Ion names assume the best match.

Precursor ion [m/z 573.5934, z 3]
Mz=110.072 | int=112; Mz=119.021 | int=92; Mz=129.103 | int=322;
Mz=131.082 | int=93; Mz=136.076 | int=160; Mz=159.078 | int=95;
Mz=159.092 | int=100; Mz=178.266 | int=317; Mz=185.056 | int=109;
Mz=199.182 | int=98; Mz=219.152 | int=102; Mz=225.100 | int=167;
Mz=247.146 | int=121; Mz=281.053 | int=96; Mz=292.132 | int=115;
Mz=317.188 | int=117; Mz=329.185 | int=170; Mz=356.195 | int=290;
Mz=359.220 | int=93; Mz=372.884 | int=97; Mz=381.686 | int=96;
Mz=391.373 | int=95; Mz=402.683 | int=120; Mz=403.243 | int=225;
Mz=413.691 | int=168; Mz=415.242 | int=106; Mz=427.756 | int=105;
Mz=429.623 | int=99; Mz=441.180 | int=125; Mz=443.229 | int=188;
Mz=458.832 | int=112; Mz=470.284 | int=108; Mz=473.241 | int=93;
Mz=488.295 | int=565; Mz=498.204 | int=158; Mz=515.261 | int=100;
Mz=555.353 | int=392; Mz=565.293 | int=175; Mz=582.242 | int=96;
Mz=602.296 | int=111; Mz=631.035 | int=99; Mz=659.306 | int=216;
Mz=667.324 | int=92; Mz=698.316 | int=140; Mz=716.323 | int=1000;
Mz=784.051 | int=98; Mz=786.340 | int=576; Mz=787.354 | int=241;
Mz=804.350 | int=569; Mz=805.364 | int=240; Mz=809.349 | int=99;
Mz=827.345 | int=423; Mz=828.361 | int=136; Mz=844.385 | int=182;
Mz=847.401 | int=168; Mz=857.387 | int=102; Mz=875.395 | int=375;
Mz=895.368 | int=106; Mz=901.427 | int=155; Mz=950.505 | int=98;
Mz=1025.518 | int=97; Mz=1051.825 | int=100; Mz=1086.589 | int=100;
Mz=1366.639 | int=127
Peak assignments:
356.195,y3 +HSL
443.229,y4 +S
659.306,y6 +SE
716.323,y7 +G
844.385,y8 +Q
329.185,b3 +KAE
515.261,b4 +W
602.296,b5 +S
804.350,b7 +DS
402.683,b7 2+
875.395,b8 +A
698.316,y7-H2O
413.691,y8-H2O 2+
786.340,b7-H2O
857.387,b8-H2O
847.401,a8
131.082,int(SA-CO)
159.078,int(SA)
225.100,int(SH)
110.072,immonium H
159.092,immonium W
Best match: KAEWSDSAQGSESHSL - 0.99
Mods: none
Chemical formula: C71H107N21O29
Calculated monoisotopic mass: 1717.7544 Da
Mass error: +2.3 ppm
Share of listed intensity explained: 43%
Cleavages seen: 9 of 15
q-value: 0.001
Protein match: HLA class I histocompatibility antigen, alpha chain E (HLA-E, P13747)
Position in protein: 343-358
Species: Homo sapiens
Measured neutral mass: 1717.758 Da

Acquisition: Origin (species): Homo sapiens. No protease step here; the peptides were measured undigested. Precursor fragmentation: HCD.